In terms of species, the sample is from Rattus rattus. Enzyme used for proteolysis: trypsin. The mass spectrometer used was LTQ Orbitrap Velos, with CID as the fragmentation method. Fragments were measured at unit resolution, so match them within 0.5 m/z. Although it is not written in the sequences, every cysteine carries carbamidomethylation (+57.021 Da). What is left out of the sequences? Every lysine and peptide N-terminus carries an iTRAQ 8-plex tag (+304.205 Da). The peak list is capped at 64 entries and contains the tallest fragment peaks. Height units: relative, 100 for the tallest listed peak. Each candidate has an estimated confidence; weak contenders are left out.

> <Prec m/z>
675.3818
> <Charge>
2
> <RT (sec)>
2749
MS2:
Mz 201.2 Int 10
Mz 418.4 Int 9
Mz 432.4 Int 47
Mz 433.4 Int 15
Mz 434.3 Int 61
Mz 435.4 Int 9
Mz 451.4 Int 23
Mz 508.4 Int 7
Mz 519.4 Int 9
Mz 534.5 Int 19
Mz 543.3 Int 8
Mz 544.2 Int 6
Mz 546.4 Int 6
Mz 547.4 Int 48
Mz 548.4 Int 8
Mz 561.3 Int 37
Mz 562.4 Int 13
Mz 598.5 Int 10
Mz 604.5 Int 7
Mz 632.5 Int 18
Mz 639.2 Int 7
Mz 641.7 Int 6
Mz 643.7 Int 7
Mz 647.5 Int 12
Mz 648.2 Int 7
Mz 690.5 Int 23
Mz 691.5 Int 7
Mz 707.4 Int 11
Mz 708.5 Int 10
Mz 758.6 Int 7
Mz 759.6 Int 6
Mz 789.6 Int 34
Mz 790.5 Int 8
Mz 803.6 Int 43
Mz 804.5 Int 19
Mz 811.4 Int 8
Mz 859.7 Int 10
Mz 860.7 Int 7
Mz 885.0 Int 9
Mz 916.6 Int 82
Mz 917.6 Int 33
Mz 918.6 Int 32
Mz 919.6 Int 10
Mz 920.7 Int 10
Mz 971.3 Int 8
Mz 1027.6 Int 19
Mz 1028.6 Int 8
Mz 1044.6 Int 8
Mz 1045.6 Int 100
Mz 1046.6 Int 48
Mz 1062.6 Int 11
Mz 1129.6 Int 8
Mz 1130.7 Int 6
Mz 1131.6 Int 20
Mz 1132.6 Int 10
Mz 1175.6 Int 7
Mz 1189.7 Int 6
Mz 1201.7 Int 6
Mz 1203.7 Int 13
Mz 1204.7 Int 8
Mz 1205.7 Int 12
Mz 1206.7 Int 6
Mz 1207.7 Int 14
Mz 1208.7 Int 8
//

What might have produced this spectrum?
ELLEESGLR
Assignment confidence: confident

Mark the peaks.
| m/z | ion |
|---|---|
| 432.4 | y_4 |
| 433.4 | y_4 isotope |
| 434.3 | b_1 |
| 435.4 | b_1 isotope |
| 519.4 | a_2 |
| 543.3 | y_5-H2O |
| 547.4 | b_2 |
| 548.4 | b_2 isotope |
| 561.3 | y_5 |
| 562.4 | y_5 isotope |
| 632.5 | a_3 |
| 690.5 | y_6 |
| 691.5 | y_6 isotope |
| 789.6 | b_4 |
| 790.5 | b_4 isotope |
| 803.6 | y_7 |
| 804.5 | y_7 isotope |
| 916.6 | y_8 |
| 917.6 | y_8 isotope |
| 1044.6 | b_7-H2O |
| 1062.6 | b_7 |
| 1175.6 | b_8 |

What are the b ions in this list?
b1, b2, b4, b7 and b8.

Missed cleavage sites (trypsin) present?
None were missed.

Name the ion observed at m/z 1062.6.
The identity of the m/z 1062.6 peak is b_7: the first 7 residues (ELLEESG), charge 1+.